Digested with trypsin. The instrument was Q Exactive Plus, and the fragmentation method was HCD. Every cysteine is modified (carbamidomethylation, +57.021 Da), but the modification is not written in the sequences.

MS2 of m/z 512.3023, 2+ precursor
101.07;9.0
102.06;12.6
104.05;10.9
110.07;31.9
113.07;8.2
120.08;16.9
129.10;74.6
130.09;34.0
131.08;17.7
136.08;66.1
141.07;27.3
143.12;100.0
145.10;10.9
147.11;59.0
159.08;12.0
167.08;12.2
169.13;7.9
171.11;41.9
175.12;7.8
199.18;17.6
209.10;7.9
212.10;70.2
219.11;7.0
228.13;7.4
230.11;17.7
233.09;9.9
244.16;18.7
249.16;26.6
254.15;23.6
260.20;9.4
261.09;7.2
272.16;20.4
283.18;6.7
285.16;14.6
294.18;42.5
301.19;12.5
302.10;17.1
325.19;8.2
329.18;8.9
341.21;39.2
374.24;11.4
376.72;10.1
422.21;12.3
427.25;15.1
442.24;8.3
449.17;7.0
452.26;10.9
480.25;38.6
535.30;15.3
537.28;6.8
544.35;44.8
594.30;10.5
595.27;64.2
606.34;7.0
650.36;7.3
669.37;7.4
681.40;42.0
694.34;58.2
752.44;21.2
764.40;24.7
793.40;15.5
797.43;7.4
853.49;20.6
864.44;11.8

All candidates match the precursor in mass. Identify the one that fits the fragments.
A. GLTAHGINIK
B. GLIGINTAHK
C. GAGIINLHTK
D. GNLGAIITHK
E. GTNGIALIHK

It is A, GLTAHGINIK. Per candidate, the matched b and y ions number 15 for A, 4 for B, 1 for C, 2 for D and 2 for E.

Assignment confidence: very strong
Identified fragments:
mz,ion
110.07,Imm-H
129.10,y1-H2O+
130.09,y1-NH3+
143.12,a2+
147.11,y1+
171.11,b2+
209.10,AH internal
228.13,IN internal
244.16,a3+
254.15,b3-H2O+
260.20,y2+
272.16,b3+
285.16,GIN internal
325.19,b4-H2O+
341.21,y6++
374.24,y3+
376.72,y7++
422.21,HGIN internal
427.25,y8++
537.28,b6+
544.35,y5+
650.36,b7+
681.40,y6+
752.44,y7+
764.40,b8+
853.49,y8+